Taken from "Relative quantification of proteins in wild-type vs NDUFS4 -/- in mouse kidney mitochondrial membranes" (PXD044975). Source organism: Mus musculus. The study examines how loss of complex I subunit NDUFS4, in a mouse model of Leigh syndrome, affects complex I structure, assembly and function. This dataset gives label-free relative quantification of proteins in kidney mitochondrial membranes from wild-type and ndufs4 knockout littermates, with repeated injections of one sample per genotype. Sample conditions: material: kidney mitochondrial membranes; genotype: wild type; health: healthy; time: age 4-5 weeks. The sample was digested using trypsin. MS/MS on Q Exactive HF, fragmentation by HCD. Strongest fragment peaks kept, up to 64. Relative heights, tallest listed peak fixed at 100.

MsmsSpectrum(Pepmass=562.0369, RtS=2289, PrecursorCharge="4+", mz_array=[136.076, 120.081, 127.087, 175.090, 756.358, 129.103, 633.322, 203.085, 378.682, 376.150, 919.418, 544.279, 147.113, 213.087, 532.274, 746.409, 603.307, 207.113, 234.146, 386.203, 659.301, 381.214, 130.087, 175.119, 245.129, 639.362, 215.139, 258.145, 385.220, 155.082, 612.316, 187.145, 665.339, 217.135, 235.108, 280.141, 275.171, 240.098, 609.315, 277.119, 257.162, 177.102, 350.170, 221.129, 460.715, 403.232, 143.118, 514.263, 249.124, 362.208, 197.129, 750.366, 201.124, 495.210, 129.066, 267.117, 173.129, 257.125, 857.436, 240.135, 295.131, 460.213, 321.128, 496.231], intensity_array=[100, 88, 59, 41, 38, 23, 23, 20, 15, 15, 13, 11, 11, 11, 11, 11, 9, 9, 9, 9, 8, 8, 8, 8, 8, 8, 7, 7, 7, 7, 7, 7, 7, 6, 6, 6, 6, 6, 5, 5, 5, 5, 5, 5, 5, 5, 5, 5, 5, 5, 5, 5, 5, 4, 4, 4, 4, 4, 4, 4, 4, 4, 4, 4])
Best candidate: AAHKQEPGLGFSFELTEQQK (90%)
Chemical formula: C100H153N27O32
Monoisotopic mass: 2244.1175 Da
Precursor error: +0.4 ppm
Explained intensity: 33%
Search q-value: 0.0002
Source protein: Medium-chain specific acyl-CoA dehydrogenase, mitochondrial (Acadm, P45952)
Species: Mus musculus
Measured neutral mass: 2244.118 Da
Assignments: {"immonium F": 120.081, "y1-H2O": 129.103, "y1-NH3": 130.087, "y1": 147.113, "y2-H2O": 257.162, "y2-NH3": 258.145, "y2": 275.171, "b3": 280.141, "y3-H2O": 385.220, "y3-NH3": 386.203, "y3": 403.232, "y4-H2O": 514.263, "y4": 532.274, "b12-H2O(2+)": 603.307, "b12(2+)": 612.316, "y5": 633.322, "b6": 665.339, "y6": 746.409, "b14(2+)": 750.366, "b16(2+)": 857.436}
Another precursor seems to contribute: AMYPDYFSK [z=2] - b2 203.085, y2 234.146, y3 381.214, y4 544.279, y5 659.301, y6 756.358, y7 919.418